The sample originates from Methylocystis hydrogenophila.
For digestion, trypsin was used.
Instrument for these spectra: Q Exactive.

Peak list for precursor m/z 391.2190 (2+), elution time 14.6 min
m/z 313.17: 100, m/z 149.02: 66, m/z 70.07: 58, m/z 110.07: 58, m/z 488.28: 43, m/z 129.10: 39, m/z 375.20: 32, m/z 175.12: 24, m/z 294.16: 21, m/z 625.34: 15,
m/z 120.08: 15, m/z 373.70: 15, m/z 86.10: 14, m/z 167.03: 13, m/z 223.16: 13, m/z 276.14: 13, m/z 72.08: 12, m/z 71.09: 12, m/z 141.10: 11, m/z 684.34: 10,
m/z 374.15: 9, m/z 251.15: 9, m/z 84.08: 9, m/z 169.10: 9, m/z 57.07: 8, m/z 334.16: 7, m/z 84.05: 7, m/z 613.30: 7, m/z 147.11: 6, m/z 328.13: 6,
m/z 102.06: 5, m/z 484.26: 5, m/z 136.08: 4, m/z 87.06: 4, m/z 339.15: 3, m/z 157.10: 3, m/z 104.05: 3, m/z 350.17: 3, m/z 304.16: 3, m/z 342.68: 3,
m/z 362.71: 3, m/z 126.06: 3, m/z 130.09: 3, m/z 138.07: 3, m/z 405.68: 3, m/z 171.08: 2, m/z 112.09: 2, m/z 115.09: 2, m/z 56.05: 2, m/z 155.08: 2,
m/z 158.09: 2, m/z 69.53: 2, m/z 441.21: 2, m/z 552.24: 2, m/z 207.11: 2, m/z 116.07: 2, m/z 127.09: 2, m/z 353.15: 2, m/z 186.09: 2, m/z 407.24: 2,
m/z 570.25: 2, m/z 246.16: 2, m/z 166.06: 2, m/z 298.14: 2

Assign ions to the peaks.
m/z 175.12: y(1)
m/z 304.16: y(2)
m/z 375.20: y(3)
m/z 488.28: y(4)
m/z 625.34: y(5)
m/z 313.17: y(5)²⁺
m/z 362.71: y(6)²⁺
m/z 157.10: b(2)
m/z 294.16: b(3)
m/z 407.24: b(4)
m/z 158.09: y(1)-NH3
m/z 276.14: b(3)-H2O
m/z 129.10: a(2)
m/z 223.16: int. HI-CO
m/z 251.15: int. HI
m/z 72.08: immonium V
m/z 84.05: immonium E-H2O
m/z 86.10: immonium L/I
m/z 102.06: immonium E
m/z 110.07: immonium H
m/z 112.09: immonium R-NH3

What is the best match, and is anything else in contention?
GVHIAER (99%)

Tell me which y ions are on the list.
y1, y2, y3, y4, y5 and y6.

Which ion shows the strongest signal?
You are looking at y(5)²⁺ at m/z 313.17, which corresponds to the last 5 residues (HIAER), charge 2+.

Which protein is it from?
Homospermidine synthase (LMG27198_03540, A0A9W6GQS3, Methylocystis echinoides), residues 205 to 211; it is shared, with other genes numbering 2.